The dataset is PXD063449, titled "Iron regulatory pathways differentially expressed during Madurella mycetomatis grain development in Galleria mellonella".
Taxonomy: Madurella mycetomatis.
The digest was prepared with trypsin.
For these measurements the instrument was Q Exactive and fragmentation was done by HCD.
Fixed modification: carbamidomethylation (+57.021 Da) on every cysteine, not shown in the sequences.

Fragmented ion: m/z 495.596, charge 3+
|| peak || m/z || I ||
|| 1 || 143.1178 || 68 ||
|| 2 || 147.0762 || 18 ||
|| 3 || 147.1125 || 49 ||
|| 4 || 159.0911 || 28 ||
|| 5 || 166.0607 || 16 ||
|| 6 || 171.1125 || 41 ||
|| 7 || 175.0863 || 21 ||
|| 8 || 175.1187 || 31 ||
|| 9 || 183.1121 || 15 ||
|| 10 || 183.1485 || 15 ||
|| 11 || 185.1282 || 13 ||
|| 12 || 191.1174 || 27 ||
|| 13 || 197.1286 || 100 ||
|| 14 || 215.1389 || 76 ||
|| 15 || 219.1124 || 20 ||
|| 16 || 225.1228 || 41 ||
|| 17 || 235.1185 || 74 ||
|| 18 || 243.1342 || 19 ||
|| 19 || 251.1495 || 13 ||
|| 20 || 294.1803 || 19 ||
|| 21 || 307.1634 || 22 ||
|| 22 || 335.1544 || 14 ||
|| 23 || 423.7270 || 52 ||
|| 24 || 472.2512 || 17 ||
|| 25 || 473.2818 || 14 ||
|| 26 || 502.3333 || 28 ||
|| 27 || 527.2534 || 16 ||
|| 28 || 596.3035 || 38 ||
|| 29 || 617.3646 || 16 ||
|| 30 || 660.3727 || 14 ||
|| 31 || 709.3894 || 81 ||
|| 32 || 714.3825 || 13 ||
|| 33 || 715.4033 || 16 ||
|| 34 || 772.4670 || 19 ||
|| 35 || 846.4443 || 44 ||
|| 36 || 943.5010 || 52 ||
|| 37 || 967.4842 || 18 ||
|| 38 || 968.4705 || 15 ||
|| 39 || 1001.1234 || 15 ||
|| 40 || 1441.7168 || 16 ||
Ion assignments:
147.1125 → y1
215.1389 → a2
225.1228 → b2-H2O
243.1342 → b2
294.1803 → y2
423.7270 → y7²⁺
472.2512 → y8²⁺
596.3035 → y5
709.3894 → y6
846.4443 → y7
943.5010 → y8
Likeliest peptide: ELGLEPHLNTSFK, confident, 99%
Intensity explained: 40%; Bond coverage: 7 of 12; Protein: Putative maintenance of ploidy protein mob1 (MMYC01_205536, A0A175VVA5); Position in protein: 175-187; Residues whose order the peaks leave open: E1-L2, G3-E5, N9-S11